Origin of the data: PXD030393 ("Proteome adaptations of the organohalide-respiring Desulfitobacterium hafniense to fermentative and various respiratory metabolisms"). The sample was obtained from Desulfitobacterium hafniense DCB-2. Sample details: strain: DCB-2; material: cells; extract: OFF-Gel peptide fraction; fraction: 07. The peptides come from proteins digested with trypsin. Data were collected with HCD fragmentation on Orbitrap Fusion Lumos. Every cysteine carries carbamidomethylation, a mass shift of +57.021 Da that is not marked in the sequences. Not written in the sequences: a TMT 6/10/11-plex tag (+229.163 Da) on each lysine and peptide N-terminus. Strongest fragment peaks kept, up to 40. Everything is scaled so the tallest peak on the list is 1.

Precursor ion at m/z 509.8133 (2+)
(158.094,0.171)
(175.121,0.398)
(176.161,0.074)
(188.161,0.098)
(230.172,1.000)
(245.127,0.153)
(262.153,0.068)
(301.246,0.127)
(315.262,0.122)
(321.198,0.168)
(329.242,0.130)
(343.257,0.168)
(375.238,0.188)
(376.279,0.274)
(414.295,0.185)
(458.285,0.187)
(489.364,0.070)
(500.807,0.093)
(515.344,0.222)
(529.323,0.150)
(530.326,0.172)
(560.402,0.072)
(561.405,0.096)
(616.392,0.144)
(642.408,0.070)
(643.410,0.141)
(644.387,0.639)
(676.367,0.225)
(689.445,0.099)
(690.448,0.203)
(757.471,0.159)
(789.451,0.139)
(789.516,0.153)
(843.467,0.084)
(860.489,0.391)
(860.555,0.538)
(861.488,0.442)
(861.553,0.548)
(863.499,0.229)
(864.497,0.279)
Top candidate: LATELSR
Match confidence: 0.99
PTMs: only the fixed ones | Mass error: +9.7 ppm | Cleavages seen: 6 of 6 | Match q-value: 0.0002 | From protein: UvrABC system protein A (uvrA, B8FYX7) | Position in protein: 839-845 | Measured neutral mass: 1017.612 Da | Residues whose order the peaks leave open: none
Assignments:
- 175.121: y1
- 262.153: y2
- 375.238: y3
- 676.367: y6
- 343.257: b1
- 414.295: b2
- 515.344: b3
- 644.387: b4
- 757.471: b5
- 158.094: y1-NH3
- 245.127: y2-NH3
- 315.262: a1
- 616.392: a4
- 500.807: parent-H2O++
- 230.172: whole tag